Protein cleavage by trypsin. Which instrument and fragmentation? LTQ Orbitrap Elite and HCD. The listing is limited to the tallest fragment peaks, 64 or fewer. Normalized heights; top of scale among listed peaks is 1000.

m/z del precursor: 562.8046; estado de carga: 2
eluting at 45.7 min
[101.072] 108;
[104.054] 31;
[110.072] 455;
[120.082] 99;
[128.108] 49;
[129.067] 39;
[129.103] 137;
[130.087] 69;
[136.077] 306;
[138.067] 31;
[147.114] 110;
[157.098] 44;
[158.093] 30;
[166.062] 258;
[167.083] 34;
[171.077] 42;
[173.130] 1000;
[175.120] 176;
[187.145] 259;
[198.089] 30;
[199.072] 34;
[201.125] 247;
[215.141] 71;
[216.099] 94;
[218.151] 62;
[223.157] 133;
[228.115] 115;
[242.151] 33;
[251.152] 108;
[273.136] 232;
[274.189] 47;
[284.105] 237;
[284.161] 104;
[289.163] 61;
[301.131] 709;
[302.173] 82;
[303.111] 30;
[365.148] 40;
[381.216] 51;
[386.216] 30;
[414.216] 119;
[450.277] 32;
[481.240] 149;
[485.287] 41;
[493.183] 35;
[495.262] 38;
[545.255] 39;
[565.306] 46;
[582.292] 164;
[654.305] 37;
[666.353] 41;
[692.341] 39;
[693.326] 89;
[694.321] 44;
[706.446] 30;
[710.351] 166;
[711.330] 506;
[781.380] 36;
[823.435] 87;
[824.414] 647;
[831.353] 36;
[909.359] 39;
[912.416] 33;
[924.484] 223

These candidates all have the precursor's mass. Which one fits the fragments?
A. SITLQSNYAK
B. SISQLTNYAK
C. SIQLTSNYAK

The answer is A.

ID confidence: 0.99
Fragment matches: 101.07 = imm. Q, 129.10 = y(1)-H2O, 130.09 = y(1)-NH3, 136.08 = imm. Y, 147.11 = y(1), 173.13 = a(2), 201.13 = b(2), 218.15 = y(2), 284.16 = b(3)-H2O, 302.17 = b(3), 365.15 = SNY internal, 381.22 = y(3), 495.26 = y(4), 582.29 = y(5), 692.34 = y(6)-H2O, 693.33 = y(6)-NH3, 710.35 = y(6), 823.44 = y(7), 924.48 = y(8)